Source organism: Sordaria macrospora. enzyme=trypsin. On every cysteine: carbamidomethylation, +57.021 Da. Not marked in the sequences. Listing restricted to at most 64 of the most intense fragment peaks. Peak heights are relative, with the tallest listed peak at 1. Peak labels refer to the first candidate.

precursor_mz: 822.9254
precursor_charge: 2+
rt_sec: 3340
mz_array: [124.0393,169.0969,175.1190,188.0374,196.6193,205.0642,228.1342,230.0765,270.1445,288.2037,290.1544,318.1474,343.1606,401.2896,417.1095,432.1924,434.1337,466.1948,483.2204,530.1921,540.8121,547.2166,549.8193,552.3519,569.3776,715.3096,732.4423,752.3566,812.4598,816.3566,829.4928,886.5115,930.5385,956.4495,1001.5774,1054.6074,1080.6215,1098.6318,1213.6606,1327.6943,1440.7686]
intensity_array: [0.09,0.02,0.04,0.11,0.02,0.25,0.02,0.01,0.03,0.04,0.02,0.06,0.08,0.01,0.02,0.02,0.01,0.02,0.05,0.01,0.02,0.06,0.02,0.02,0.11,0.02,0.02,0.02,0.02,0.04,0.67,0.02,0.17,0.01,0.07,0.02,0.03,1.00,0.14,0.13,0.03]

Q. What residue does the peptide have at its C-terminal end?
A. That is arginine (R).

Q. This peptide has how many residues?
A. It contains 15 residues.

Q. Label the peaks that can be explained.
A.
169.0969 internal PA
175.1190 y1
205.0642 b2
228.1342 internal IN
230.0765 internal ND
270.1445 internal PAT
288.2037 y2
290.1544 a3
318.1474 b3
343.1606 internal IND
401.2896 y3
432.1924 b4
483.2204 b5-CH4SO
530.1921 b5-NH3
540.8121 y10-H2O^2+
547.2166 b5
549.8193 y10^2+
552.3519 y5-NH3
569.3776 y5
715.3096 b7
732.4423 y6
752.3566 b8-CH4SO
812.4598 y7-NH3
816.3566 b8
829.4928 y7
930.5385 y8
1001.5774 y9
1080.6215 y10-H2O
1098.6318 y10
1213.6606 y11
1327.6943 y12

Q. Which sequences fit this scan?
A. GM(ox)INDPATPYPAIIR
Estimated probability: 0.99
Alternatives: none in contention

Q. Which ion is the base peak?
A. At m/z 1098.6318 the ion is y10, which denotes the last 10 residues (PATPYPAIIR), charge 1+.

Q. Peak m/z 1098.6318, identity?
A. m/z 1098.6318 corresponds to y10, i.e. the last 10 residues (PATPYPAIIR), charge 1+.